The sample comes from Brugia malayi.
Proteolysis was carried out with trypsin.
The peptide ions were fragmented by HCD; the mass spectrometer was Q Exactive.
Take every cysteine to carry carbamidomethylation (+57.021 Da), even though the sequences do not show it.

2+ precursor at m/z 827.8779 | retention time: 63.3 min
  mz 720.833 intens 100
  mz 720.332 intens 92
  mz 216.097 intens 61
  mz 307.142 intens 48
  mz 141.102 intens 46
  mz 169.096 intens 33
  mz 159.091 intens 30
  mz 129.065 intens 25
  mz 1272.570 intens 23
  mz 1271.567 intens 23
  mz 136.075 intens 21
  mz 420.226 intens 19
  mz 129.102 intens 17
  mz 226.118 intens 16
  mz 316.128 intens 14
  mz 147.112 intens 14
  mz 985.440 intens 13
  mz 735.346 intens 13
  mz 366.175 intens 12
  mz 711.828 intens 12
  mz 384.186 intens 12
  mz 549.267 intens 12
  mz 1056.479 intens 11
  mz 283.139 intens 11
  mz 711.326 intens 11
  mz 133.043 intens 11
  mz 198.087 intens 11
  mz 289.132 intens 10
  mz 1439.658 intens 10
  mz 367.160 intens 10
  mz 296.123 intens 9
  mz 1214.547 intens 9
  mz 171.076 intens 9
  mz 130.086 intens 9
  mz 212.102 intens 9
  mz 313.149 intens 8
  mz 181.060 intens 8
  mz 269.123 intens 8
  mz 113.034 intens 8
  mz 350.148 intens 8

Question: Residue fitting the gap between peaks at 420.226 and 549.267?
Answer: Gap: 129.041 | Match: glutamate (E) | Residue mass: 129.043

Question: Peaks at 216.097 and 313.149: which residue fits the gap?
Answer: Between the peaks lies a gap of 97.052, matching proline (P), for which the residue mass is 97.053.

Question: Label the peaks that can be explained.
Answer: 129.065 is internal AG, 129.102 is y1-18, 130.086 is y1-17, 133.043 is imm(C(cam)), 136.075 is imm(Y), 141.102 is internal PA-28, 147.112 is y1, 159.091 is imm(W), 169.096 is internal PA, 198.087 is b2-18, 212.102 is internal NP, 216.097 is b2, 226.118 is internal PAG, 283.139 is internal NPA, 289.132 is y2-18, 296.123 is b3-17, 307.142 is y2, 313.149 is b3, 316.128 is internal WE, 350.148 is internal YW, 366.175 is b4-18, 367.160 is b4-17, 384.186 is b4, 420.226 is y3, 549.267 is y4, 711.326 is y13-18^2, 711.828 is y13-18^2+i, 720.332 is y13^2, 720.833 is y13^2+i, 735.346 is y5, 985.440 is y7, 1056.479 is y8, 1214.547 is y10, 1271.567 is y11, 1272.570 is y11+i, 1439.658 is y13

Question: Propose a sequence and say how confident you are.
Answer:
1) TNPAGGTASYWEICK	0.99

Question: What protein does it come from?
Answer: Endochitinase (P29030), residues 296 to 310; it is shared, with other genes numbering 7.

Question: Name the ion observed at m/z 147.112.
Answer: The peak at m/z 147.112 is the ion y1, which here means the last residue (K), charge 1+.

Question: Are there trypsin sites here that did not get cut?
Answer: It has none.

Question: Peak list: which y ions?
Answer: y1, y2, y3, y4, y5, y7, y8, y10, y11 and y13.